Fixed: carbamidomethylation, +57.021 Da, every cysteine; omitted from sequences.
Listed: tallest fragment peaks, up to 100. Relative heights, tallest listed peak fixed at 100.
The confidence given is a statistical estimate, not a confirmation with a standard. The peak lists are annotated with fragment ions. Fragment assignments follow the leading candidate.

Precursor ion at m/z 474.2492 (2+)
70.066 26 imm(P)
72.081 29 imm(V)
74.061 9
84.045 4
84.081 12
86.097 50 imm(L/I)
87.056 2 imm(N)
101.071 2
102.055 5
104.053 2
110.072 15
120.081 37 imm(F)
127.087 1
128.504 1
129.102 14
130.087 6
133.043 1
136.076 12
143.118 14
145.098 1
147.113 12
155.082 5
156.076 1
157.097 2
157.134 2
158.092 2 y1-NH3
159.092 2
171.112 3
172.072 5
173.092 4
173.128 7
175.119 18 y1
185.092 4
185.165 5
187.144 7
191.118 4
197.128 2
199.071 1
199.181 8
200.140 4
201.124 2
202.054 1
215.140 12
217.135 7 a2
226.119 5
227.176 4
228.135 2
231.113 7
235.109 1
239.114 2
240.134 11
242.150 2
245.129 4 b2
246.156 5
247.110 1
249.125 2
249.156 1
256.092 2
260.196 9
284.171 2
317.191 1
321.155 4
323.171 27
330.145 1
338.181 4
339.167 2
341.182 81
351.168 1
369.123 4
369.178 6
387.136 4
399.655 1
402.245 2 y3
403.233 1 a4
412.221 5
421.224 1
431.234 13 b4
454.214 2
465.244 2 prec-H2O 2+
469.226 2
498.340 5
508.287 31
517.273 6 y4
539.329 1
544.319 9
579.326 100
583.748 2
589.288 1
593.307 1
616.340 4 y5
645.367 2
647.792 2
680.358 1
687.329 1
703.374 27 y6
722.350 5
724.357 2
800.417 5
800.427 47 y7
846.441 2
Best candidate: FPSVDNIR
Confidence: very high
Mods: none | Elemental formula: C42H66N12O13 | Precursor mass error: -3.6 ppm | Explained intensity: 32% | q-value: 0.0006 | Residues the ladder does not order: N6-I7

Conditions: Sampled organism(s): Arabidopsis thaliana. Recorded for this sample: strain: Col-0; material: root; treatment: biotin 150 µM, 1 h; extract: streptavidin pull-down of biotinylated proteins. Peptides were produced with trypsin as the protease. The mass spectrometer was Q Exactive HF. Processing: isotope clusters collapsed and converted to charge 1; other peaks left as measured.